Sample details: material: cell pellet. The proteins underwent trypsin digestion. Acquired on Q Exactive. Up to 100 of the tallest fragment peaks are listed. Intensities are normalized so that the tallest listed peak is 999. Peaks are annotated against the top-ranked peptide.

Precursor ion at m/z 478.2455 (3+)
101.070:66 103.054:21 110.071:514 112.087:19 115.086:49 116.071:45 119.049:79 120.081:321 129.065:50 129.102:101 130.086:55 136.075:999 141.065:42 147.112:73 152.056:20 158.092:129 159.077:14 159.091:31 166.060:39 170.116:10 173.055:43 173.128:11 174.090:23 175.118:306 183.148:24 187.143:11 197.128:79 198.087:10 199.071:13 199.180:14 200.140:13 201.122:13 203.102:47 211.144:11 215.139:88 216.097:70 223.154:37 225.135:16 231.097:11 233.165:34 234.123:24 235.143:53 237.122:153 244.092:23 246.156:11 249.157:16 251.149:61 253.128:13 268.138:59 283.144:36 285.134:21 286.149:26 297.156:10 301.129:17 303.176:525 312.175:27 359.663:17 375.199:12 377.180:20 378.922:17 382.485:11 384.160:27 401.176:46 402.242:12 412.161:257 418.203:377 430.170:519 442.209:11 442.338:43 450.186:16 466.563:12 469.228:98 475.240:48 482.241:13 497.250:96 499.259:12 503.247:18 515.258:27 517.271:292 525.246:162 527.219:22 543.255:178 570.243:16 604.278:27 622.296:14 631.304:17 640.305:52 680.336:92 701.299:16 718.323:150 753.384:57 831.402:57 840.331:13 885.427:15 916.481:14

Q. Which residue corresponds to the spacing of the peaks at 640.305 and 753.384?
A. That is a gap of 113.079, so it matches leucine or isoleucine (L/I) (residue mass 113.084).

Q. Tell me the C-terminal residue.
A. Arginine (R)

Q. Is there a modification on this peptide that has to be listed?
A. Modifications to report: none.

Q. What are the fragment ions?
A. [(101.070, "internal-GA-CO"), (110.071, "H immonium"), (112.087, "R-NH3 immonium"), (129.065, "internal-GA"), (136.075, "Y immonium"), (158.092, "y(1)-NH3"), (173.055, "internal-DG"), (175.118, "y(1)"), (183.148, "internal-IP-CO"), (211.144, "internal-IP"), (223.154, "internal-HI-CO"), (244.092, "internal-DGA"), (246.156, "y(2)"), (251.149, "internal-HI"), (286.149, "y(3)-NH3"), (301.129, "internal-YH"), (303.176, "y(3)"), (401.176, "y(4)-NH3"), (412.161, "b(3)-H2O"), (418.203, "y(4)"), (430.170, "b(3)"), (499.259, "y(5)-H2O"), (515.258, "a(4)"), (517.271, "y(5)"), (525.246, "b(4)-H2O"), (543.255, "b(4)"), (622.296, "b(5)-H2O"), (640.305, "b(5)"), (680.336, "y(6)"), (753.384, "b(6)")]

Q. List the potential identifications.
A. EYHIPLYVDGAR (0.99)
Likely also present: ELTNFLNEYHR (3+, m/z 479.24): y(2) 312.175, y(3) 475.240, y(4) 604.278, y(5) 718.323, y(6) 831.402